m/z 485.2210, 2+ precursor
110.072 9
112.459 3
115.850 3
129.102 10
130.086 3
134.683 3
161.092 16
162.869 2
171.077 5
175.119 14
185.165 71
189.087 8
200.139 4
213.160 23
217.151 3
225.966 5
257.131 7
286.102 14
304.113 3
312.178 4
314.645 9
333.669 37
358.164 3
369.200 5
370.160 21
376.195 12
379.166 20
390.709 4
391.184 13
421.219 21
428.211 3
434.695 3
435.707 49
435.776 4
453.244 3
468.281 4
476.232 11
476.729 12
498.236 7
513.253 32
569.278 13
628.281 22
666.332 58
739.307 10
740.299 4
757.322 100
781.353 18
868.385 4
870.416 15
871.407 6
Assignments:
175.119: y1 +R
312.178: y2 +H
369.200: y3 +G
498.236: y4 +E
569.278: y5 +A
666.332: y6 +P
333.669: y6²⁺
781.353: y7 +D
391.184: y7²⁺
868.385: y8 +S
434.695: y8²⁺
189.087: b2 +TS
304.113: b3 +D
171.077: b2-H2O
286.102: b3-H2O
161.092: a2
110.072: imm H
Assignment: TSDPAEGHR
Confidence in the match: 0.99
Mods: none; Molecular formula: C38H60N14O16; Monoisotopic mass: 968.4312 Da; Error: -3.8 ppm; Explained intensity: 32%; Bond coverage: 8 of 8; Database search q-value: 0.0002; Order taken from the database: none

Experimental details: The sample was obtained from Scophthalmus maximus. Conditions of this sample: material: liver lipid droplets; time: 48 hours post-injection; treatment: PBS injection (control). Peptides were generated by digestion with trypsin. Instrument = Q Exactive HF; fragmentation = HCD.